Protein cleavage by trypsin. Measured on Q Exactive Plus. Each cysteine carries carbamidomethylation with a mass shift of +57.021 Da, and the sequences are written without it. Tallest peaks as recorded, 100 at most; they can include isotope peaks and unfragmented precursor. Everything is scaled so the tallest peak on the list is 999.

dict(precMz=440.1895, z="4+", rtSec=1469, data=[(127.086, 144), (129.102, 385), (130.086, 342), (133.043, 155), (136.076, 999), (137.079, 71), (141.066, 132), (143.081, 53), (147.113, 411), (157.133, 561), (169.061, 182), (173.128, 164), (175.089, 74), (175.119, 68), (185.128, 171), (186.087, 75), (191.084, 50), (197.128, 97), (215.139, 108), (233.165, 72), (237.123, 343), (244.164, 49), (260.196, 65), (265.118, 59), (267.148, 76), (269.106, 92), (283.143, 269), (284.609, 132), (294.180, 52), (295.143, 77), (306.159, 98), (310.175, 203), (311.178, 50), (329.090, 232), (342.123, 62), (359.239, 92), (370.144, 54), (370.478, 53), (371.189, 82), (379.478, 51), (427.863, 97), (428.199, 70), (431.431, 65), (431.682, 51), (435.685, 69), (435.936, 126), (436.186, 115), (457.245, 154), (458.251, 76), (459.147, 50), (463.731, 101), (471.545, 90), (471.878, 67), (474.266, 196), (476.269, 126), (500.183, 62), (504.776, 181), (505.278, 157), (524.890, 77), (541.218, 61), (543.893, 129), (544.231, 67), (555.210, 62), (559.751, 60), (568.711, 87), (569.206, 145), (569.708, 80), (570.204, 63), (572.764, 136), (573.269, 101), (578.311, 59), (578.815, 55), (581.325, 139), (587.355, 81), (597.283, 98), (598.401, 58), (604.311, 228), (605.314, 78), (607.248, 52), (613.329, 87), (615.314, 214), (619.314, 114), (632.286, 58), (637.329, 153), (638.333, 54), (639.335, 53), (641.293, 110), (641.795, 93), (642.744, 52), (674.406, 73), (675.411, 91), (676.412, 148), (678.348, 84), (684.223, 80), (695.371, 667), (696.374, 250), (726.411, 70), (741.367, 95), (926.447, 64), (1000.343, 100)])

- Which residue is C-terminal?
  The residue is lysine (K).

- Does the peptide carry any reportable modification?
  Modifications to report: none.

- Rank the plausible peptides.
  QGCMHSMGQHFFYK, 99%

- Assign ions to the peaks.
  147.113 y1, 310.175 y2, 457.245 y3, 604.311 y4, 741.367 y5, 371.189 y5++, 926.447 y7, 463.731 y7++, 572.764 y9++, 641.293 y10++, 427.863 y10+++, 471.545 y11+++, 524.890 y12+++, 543.893 y13+++, 186.087 b2, 129.102 y1-H2O, 130.086 y1-NH3, 632.286 y10-H2O++, 169.061 b2-NH3, 329.090 b3-NH3, 459.147 b4-H2O, 684.223 b6-NH3, 342.123 b6-H2O++, 1000.343 b9-NH3, 500.183 b9-H2O++, 568.711 b10-H2O++, 569.206 b10-NH3++, 642.744 b11-NH3++, 435.685 p-H2O++++, 435.936 p-NH3++++, 133.043 C(cam) immonium, 136.076 Y immonium, 137.079 Y immonium M+1, 311.178 y2 M+1, 428.199 y10+++ M+1, 436.186 p-NH3++++ M+1, 458.251 y3 M+1, 471.878 y11+++ M+1, 544.231 y13+++ M+1, 569.708 b10-NH3++ M+1, 573.269 y9++ M+1, 605.314 y4 M+1, 641.795 y10++ M+1